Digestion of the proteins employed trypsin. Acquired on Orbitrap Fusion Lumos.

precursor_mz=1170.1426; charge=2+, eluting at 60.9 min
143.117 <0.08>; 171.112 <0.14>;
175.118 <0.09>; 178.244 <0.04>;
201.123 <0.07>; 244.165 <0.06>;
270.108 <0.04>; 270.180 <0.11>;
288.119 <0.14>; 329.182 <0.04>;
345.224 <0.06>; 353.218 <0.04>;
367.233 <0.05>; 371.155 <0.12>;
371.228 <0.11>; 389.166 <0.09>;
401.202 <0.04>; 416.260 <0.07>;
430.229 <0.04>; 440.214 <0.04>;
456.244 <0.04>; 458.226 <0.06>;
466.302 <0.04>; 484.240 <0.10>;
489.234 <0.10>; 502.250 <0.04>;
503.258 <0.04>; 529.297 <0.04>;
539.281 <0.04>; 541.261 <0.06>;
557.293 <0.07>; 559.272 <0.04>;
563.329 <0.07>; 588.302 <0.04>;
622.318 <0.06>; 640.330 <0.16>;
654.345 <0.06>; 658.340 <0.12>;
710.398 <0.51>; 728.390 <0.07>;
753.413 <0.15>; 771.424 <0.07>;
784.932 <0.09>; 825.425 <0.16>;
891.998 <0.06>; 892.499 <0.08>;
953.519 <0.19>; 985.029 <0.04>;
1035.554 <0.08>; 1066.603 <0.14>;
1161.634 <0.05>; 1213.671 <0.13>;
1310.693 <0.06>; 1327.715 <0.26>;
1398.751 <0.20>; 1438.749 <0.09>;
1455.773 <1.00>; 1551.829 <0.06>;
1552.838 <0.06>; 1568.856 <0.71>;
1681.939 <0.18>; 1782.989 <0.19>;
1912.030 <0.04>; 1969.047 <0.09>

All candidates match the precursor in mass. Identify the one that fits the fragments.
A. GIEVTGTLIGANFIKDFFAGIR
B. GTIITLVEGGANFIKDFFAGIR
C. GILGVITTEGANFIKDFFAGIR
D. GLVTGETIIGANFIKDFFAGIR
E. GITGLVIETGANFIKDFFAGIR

It's D: GLVTGETIIGANFIKDFFAGIR.

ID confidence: 99%
Marked peaks: 143.117 (a2+); 171.112 (b2+); 175.118 (y1+); 201.123 (int VT); 270.108 (int TGE-H2O); 270.180 (b3+); 288.119 (int TGE); 345.224 (y3+); 353.218 (b4-H2O+); 371.228 (b4+); 389.166 (int TGET); 401.202 (int GETI); 416.260 (y4+); 529.297 (a6+); 539.281 (b6-H2O+); 557.293 (b6+); 563.329 (y5+); 640.330 (b7-H2O+); 658.340 (b7+); 710.398 (y6+); 728.390 (y13++); 753.413 (b8-H2O+); 771.424 (b8+); 784.932 (y14++); 825.425 (y7+); 891.998 (y16++); 892.499 (y16++ isotope); 953.519 (y8+); 985.029 (y18++); 1035.554 (y19++); 1066.603 (y9+); 1161.634 (p-NH3++); 1213.671 (y10+); 1310.693 (y11-NH3+); 1327.715 (y11+); 1398.751 (y12+); 1438.749 (y13-NH3+); 1455.773 (y13+); 1551.829 (y14-NH3+); 1552.838 (y14-NH3+ isotope); 1568.856 (y14+); 1681.939 (y15+); 1782.989 (y16+); 1912.030 (y17+); 1969.047 (y18+)